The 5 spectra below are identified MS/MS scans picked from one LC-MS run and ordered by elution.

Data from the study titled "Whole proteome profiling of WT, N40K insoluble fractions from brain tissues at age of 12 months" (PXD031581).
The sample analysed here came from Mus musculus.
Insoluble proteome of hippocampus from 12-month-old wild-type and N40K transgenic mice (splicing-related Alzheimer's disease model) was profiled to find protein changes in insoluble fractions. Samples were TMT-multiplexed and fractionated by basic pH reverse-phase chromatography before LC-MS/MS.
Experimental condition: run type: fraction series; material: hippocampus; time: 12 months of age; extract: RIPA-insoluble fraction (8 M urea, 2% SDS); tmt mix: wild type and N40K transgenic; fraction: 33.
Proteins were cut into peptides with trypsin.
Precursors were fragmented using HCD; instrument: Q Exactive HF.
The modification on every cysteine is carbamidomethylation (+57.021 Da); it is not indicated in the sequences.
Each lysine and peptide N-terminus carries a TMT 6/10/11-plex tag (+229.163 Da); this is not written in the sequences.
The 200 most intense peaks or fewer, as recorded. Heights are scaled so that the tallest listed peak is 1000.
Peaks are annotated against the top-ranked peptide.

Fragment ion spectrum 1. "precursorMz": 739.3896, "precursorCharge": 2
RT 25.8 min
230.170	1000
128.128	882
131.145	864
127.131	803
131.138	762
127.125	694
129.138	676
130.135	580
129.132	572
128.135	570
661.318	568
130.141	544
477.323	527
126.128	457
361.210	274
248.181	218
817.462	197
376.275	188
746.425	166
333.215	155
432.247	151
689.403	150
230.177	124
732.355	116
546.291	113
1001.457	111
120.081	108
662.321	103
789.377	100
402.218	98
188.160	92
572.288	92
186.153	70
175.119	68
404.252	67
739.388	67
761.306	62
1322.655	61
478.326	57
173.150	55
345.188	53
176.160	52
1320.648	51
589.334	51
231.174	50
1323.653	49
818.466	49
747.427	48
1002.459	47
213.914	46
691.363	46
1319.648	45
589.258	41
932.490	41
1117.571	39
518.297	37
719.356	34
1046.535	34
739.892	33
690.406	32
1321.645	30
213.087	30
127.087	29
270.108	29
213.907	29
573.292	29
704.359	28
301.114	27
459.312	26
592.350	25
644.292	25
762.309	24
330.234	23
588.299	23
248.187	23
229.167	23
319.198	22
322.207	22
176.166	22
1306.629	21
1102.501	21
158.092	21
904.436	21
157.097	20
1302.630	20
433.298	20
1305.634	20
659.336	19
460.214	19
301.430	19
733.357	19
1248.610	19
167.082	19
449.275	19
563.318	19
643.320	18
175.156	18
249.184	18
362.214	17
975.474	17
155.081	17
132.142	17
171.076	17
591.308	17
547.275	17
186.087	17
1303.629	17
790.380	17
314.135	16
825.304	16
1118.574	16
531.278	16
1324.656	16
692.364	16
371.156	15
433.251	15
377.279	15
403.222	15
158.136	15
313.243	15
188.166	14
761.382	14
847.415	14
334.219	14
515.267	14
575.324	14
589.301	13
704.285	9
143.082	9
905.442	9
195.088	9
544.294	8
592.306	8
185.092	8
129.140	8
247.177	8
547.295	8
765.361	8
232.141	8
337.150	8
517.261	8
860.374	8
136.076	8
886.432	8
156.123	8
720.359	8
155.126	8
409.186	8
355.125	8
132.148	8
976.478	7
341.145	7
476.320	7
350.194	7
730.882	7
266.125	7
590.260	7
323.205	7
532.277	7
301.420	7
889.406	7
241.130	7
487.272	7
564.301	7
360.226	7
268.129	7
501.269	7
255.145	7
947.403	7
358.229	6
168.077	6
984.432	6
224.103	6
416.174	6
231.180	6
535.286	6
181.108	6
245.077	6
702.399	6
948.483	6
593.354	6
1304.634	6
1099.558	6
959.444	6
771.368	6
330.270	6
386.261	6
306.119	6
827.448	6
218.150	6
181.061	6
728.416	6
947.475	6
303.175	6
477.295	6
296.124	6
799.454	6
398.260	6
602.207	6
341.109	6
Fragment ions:
y1 +K: 376.275
y2 +T: 477.323
y3 +D: 592.350
y4 +P: 689.403
y5 +G: 746.425
y6 +A: 817.462
y7 +D: 932.490
y8 +N: 1046.535
y9 +A: 1117.571
b1 +M: 361.210
b2 +A: 432.247
b3 +N: 546.291
b4 +D: 661.318
b5 +A: 732.355
b6 +G: 789.377
b7 +P: 886.432
b8 +D: 1001.457
b9 +T: 1102.501
y2-H2O: 459.312
y3-NH3: 575.324
y5-H2O: 728.416
y6-H2O: 799.454
y9-H2O: 1099.558
b4-NH3: 644.292
b6-H2O: 771.368
b8-NH3: 984.432
a1: 333.215
a2: 404.252
a3: 518.297
a5: 704.359
a6: 761.382
precursor-NH3²⁺: 730.882
precursor²⁺: 739.388
int. GP-CO: 127.087
int. GP: 155.081
int. AN-CO: 158.092
int. PD-CO: 185.092
int. AN: 186.087
int. PD: 213.087
int. GPD: 270.108
int. PDT-H2O: 296.124
int. AND: 301.114
int. PDT: 314.135
int. DAGP: 341.145
int. GPDT: 371.156
intact tag: 230.170
tag reporter: 126.128
tag reporter: 127.125
tag reporter: 127.131
tag reporter: 128.128
tag reporter: 128.135
tag reporter: 129.132
tag reporter: 129.138
tag reporter: 129.140
tag reporter: 130.135
tag reporter: 130.141
tag reporter: 131.138
tag reporter: 131.145
tag reporter+i: 132.142
tag reporter+i: 132.148
intact tag+i: 231.174
a1+i: 334.219
b1+i: 362.214
y1+i: 377.279
b2+i: 433.251
y2+i: 478.326
b3+i: 547.295
y3+i: 593.354
b4+i: 662.321
y4+i: 690.406
b5+i: 733.357
precursor²⁺+i: 739.892
y5+i: 747.427
b6+i: 790.380
y6+i: 818.466
b8+i: 1002.459
y9+i: 1118.574
Sequence: MANDAGPDTK, 99%

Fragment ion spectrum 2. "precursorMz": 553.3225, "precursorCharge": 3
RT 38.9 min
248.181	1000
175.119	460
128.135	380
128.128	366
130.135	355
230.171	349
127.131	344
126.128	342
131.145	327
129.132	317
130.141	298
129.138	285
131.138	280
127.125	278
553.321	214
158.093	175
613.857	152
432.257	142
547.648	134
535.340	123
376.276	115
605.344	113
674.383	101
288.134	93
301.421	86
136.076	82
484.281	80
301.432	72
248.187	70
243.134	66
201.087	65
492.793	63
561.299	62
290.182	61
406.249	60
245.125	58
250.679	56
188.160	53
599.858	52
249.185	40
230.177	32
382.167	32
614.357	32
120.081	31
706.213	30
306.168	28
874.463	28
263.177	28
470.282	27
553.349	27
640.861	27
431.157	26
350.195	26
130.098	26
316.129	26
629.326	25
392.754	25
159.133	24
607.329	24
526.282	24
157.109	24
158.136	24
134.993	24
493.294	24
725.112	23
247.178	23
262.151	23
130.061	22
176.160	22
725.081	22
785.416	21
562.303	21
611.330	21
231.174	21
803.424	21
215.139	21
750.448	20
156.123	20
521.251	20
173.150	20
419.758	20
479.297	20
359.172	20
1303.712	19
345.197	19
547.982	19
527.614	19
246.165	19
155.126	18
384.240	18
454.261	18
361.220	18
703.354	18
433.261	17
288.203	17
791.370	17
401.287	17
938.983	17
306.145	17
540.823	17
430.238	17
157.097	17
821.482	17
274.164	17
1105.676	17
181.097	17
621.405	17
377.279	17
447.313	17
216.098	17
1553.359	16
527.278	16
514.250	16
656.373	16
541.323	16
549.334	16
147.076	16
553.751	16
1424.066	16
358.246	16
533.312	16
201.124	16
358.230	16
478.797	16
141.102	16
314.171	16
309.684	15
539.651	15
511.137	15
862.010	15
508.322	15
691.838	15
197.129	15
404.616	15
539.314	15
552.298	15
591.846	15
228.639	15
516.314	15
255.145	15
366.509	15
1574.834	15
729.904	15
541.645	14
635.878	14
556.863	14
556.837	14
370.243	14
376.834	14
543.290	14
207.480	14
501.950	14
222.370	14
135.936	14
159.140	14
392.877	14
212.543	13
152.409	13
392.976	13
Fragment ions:
y1 +R: 175.119
y2 +S: 262.151
y3 +V: 361.220
y4 +A: 432.257
y5 +E: 561.299
y6 +L: 674.383
y7 +E: 803.424
y8 +A: 874.463
b4²⁺: 392.754
b6²⁺ +AE: 492.793
b7²⁺ +L: 549.334
b8²⁺ +E: 613.857
y1-H2O: 157.109
y1-NH3: 158.093
y2-NH3: 245.125
y5-H2O: 543.290
y6-H2O: 656.373
y7-H2O: 785.416
b2-NH3²⁺: 263.177
b4-NH3²⁺: 384.240
b5-NH3²⁺: 419.758
b6-NH3²⁺: 484.281
b7-NH3²⁺: 540.823
b8-NH3²⁺: 605.344
b9-NH3²⁺: 640.861
precursor-NH3³⁺: 547.648
precursor³⁺: 553.321
int. LEA: 314.171
intact tag: 230.171
tag reporter: 126.128
tag reporter: 127.125
tag reporter: 127.131
tag reporter: 128.128
tag reporter: 128.135
tag reporter: 129.132
tag reporter: 129.138
tag reporter: 130.135
tag reporter: 130.141
tag reporter: 131.138
tag reporter: 131.145
intact tag+i: 231.174
y4+i: 433.261
b6²⁺+i: 493.294
b7-NH3²⁺+i: 541.323
precursor-NH3³⁺+i: 547.982
y5+i: 562.303
b8²⁺+i: 614.357
Sequence: RRLEAELEAVSR, 99%

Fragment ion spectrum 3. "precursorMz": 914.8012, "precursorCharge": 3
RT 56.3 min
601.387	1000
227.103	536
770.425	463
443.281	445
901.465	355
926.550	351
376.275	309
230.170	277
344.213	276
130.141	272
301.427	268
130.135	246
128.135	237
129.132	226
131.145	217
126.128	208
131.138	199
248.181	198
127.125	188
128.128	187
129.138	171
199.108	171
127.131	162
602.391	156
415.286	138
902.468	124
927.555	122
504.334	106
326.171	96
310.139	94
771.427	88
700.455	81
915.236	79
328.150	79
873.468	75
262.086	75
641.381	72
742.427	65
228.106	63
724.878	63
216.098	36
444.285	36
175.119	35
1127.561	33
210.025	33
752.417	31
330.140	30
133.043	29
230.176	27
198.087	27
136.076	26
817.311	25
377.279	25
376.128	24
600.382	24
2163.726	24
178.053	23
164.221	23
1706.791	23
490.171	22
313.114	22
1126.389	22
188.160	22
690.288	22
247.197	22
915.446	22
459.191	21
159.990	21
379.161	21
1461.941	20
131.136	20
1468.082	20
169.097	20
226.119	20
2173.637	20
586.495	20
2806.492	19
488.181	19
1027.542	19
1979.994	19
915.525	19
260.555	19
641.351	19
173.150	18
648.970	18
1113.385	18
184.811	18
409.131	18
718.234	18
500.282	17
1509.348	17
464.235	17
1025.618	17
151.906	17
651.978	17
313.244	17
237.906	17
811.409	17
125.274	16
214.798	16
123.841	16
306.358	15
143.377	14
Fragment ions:
y1 +K: 376.275
y2 +Q: 504.334
y3 +P: 601.387
y4 +V: 700.455
y6 +PE: 926.550
y7 +V: 1025.618
b1 +N: 344.213
b2 +V: 443.281
b4 +PT: 641.381
b5 +E: 770.425
b6 +M: 901.465
b8 +PE: 1127.561
b5-H2O: 752.417
a2: 415.286
a5: 742.427
a6: 873.468
int. SQ-H2O: 198.087
int. PT: 199.108
int. SQ: 216.098
int. PQ: 226.119
int. PE: 227.103
int. TC: 262.086
int. PTE-H2O: 310.139
int. VPE: 326.171
int. PTE: 328.150
int. SQN: 330.140
int. CSQ: 376.128
int. PTEM: 459.191
int. PETC: 488.181
int. CSQN: 490.171
imm. C(cam): 133.043
intact tag: 230.170
tag reporter: 126.128
tag reporter: 127.125
tag reporter: 127.131
tag reporter: 128.128
tag reporter: 128.135
tag reporter: 129.132
tag reporter: 129.138
tag reporter: 130.135
tag reporter: 130.141
tag reporter: 131.136
tag reporter: 131.138
tag reporter: 131.145
int. PE+i: 228.106
y1+i: 377.279
b2+i: 444.285
y3+i: 602.391
b5+i: 771.427
b6+i: 902.468
y6+i: 927.555
Sequence: NVPTEMPETCSQNVPEVPQK, 99%

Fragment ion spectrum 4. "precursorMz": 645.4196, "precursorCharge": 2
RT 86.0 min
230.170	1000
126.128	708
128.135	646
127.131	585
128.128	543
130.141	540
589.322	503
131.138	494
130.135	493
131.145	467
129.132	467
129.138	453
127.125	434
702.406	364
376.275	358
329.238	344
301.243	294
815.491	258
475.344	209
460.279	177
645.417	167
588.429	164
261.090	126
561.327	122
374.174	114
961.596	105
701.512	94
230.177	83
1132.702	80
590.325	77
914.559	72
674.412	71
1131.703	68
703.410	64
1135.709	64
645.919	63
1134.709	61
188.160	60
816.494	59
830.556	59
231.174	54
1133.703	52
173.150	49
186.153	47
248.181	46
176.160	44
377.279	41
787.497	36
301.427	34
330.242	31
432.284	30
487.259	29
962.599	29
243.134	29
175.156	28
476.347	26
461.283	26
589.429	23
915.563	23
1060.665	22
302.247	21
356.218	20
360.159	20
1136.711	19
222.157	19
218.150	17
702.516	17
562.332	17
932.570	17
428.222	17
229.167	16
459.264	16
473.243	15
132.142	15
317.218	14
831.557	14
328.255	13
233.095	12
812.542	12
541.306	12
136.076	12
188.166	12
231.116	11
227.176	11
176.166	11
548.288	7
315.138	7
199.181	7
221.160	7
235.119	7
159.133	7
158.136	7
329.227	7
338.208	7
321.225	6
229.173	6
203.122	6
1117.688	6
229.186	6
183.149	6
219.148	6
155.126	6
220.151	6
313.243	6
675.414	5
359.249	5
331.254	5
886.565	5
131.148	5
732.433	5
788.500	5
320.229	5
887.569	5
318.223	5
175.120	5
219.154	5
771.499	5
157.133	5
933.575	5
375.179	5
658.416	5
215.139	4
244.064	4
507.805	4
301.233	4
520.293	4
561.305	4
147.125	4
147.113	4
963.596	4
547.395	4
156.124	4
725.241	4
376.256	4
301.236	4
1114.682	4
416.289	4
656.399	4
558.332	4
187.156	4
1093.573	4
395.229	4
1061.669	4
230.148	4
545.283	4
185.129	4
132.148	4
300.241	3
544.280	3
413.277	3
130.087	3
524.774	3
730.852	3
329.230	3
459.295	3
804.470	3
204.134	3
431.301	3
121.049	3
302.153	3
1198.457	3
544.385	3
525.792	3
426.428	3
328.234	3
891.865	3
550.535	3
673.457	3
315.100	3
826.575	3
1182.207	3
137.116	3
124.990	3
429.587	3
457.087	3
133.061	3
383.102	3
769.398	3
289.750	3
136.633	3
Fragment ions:
y1 +K: 376.275
y2 +V: 475.344
y3 +L: 588.429
y4 +L: 701.512
y5 +E: 830.556
y6 +M: 961.596
b1 +V: 329.238
b2 +M: 460.279
b3 +E: 589.322
b4 +L: 702.406
b5 +L: 815.491
b6 +V: 914.559
y1-NH3: 359.249
y5-H2O: 812.542
a1: 301.243
a2: 432.284
a3: 561.327
a4: 674.412
a5: 787.497
a6: 886.565
precursor²⁺: 645.417
int. LL-CO: 199.181
int. EL-CO: 215.139
int. LL: 227.176
int. ME-CO: 233.095
int. EL: 243.134
int. ME: 261.090
int. ELL-H2O: 338.208
int. ELL: 356.218
int. MEL: 374.174
int. MELL: 487.259
intact tag: 230.170
tag reporter: 126.128
tag reporter: 127.125
tag reporter: 127.131
tag reporter: 128.128
tag reporter: 128.135
tag reporter: 129.132
tag reporter: 129.138
tag reporter: 130.135
tag reporter: 130.141
tag reporter: 131.138
tag reporter: 131.145
tag reporter: 131.148
tag reporter+i: 132.142
tag reporter+i: 132.148
intact tag+i: 231.174
a1+i: 302.247
b1+i: 330.242
int. MEL+i: 375.179
y1+i: 377.279
b2+i: 461.283
y2+i: 476.347
a3+i: 562.332
y3+i: 589.429
b3+i: 590.325
precursor²⁺+i: 645.919
a4+i: 675.414
y4+i: 702.516
b4+i: 703.410
a5+i: 788.500
b5+i: 816.494
y5+i: 831.557
a6+i: 887.569
b6+i: 915.563
y6+i: 962.599
y6+2i: 963.596
Sequence: VMELLVK, 99%

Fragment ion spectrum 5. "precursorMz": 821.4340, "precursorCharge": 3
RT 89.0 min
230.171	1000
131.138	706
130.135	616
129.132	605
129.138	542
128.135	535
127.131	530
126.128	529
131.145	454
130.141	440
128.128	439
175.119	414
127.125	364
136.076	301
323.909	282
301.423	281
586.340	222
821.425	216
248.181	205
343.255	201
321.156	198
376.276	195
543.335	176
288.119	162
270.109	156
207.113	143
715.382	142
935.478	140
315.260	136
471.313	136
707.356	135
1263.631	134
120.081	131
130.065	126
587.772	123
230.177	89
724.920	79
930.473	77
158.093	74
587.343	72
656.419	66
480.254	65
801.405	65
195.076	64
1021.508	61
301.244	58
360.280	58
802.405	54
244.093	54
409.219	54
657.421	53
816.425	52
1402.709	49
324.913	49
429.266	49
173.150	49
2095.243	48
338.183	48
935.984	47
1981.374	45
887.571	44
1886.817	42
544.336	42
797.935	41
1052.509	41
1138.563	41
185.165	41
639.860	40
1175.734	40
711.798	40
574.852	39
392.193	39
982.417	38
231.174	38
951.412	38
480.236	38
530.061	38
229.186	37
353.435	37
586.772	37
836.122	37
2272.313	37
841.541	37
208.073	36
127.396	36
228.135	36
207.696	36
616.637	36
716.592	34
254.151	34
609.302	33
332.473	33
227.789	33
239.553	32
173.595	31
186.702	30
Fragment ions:
y1 +R: 175.119
y2 +Y: 338.183
y3 +A: 409.219
y4 +A: 480.254
y9: 1021.508
y11 +LE: 1263.631
b1 +L: 343.255
b2 +Q: 471.313
b3 +D: 586.340
b4 +E: 715.382
b5 +T: 816.425
b6 +N: 930.473
b14²⁺: 935.478
y1-NH3: 158.093
y2-NH3: 321.156
y3-NH3: 392.193
y12-NH3: 1402.709
a1: 315.260
imm. Y: 136.076
intact tag: 230.171
tag reporter: 126.128
tag reporter: 127.125
tag reporter: 127.131
tag reporter: 128.128
tag reporter: 128.135
tag reporter: 129.132
tag reporter: 129.138
tag reporter: 130.135
tag reporter: 130.141
tag reporter: 131.138
tag reporter: 131.145
intact tag+i: 231.174
b3+i: 587.343
b14²⁺+i: 935.984
Sequence: LQDETNLRLEAENNLAAYR, 99%